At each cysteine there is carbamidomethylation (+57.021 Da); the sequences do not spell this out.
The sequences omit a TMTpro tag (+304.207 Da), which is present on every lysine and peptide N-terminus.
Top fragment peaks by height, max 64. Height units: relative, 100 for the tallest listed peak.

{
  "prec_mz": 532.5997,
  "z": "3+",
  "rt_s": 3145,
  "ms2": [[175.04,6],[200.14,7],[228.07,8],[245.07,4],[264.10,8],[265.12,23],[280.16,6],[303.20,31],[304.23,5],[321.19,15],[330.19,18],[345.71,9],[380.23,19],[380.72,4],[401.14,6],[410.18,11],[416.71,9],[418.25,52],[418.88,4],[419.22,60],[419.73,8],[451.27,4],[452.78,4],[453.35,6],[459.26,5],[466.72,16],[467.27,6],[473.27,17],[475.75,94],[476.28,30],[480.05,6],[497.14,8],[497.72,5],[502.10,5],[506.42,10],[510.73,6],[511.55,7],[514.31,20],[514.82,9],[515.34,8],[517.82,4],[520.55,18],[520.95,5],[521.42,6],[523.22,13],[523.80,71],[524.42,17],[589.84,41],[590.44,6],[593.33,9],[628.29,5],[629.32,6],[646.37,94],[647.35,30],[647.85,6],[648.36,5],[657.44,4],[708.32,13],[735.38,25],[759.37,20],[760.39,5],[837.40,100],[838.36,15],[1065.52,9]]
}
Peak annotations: 175.04 = y_1; 303.20 = y_2; 380.23 = y_6++; 401.14 = y_3-NH3; 410.18 = b_6-H2O++; 418.25 = y_3; 419.22 = b_6++; 466.72 = b_7-H2O++; 475.75 = b_7++; 506.42 = b_3; 514.31 = y_4-NH3; 524.42 = b_8-H2O++; 589.84 = b_9++; 593.33 = b_4; 628.29 = y_5-H2O; 629.32 = y_5-NH3; 646.37 = y_5; 708.32 = b_5; 759.37 = y_6; 760.39 = y_6 iso1; 837.40 = b_6; 838.36 = b_6 iso1; 1065.52 = b_8
ID: SGGSDELDLDQR (almost certain, 99%)
Calculated mass: 1594.7759 Da | Bond coverage: 9 of 11 | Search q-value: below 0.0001 | Organism: Streptomyces formicae

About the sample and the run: Source organism: Streptomyces formicae. Conditions of this sample: material: whole-cell biomass; medium: SFM agar; time: 5 days growth. Proteins were cut into peptides with trypsin. Fragmentation by CID; spectra measured on Orbitrap Eclipse. MS2 resolution: low (0.5 m/z tolerance).